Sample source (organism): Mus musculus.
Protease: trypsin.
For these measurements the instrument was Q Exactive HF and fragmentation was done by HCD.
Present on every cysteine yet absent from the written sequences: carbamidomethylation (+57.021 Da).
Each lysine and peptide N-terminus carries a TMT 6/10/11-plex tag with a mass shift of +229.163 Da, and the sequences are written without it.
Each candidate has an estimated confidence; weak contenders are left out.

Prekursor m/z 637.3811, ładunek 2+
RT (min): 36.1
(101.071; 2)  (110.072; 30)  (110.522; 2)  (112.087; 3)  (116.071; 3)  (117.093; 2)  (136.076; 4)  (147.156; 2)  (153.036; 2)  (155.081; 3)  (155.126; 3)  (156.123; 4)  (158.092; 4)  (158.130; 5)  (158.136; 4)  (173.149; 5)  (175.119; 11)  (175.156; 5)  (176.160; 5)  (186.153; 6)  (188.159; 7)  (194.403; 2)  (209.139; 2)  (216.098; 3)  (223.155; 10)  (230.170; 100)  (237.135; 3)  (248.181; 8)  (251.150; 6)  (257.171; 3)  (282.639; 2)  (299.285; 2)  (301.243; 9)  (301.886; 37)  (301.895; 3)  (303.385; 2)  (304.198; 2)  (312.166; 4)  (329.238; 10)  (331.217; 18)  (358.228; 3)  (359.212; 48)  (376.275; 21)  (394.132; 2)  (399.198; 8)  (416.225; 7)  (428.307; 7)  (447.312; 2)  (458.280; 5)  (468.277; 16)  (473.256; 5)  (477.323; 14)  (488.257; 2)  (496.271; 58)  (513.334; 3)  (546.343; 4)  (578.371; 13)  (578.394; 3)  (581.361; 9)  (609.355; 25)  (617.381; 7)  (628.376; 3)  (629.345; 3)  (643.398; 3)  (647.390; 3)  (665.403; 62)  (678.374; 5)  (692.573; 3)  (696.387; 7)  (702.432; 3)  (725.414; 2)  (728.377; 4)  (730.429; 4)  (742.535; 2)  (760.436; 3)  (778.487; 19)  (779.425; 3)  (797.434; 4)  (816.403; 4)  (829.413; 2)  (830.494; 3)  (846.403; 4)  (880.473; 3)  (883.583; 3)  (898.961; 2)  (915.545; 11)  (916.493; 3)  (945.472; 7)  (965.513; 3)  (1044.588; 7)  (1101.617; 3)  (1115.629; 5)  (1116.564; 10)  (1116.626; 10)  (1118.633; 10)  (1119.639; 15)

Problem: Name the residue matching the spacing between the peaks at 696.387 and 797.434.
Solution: The match is threonine (T): gap 101.047, residue mass 101.048.

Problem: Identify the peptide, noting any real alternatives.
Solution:
  EHISTTK	near certain, 99%

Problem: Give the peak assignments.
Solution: 110.07 imm. H, 223.16 internal HI-CO, 230.17 tag ion, 251.15 internal HI, 331.22 a_1+, 359.21 b_1+, 376.28 y_1+, 458.28 y_6++, 468.28 a_2+, 477.32 y_2+, 496.27 b_2+, 578.37 y_3+, 581.36 a_3+, 609.36 b_3+, 628.38 prec-H2O++, 647.39 y_4-H2O+, 665.40 y_4+, 678.37 b_4-H2O+, 696.39 b_4+, 778.49 y_5+, 779.43 b_5-H2O+, 797.43 b_5+, 880.47 b_6-H2O+, 915.55 y_6+

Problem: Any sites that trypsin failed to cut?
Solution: The peptide contains none.

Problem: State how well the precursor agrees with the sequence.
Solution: The calculated m/z equals 637.3794; accordingly, the error equals +2.6 ppm.

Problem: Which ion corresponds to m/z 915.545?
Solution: m/z 915.545 is identified as y_6+, representing the last 6 residues (HISTTK), charge 1+.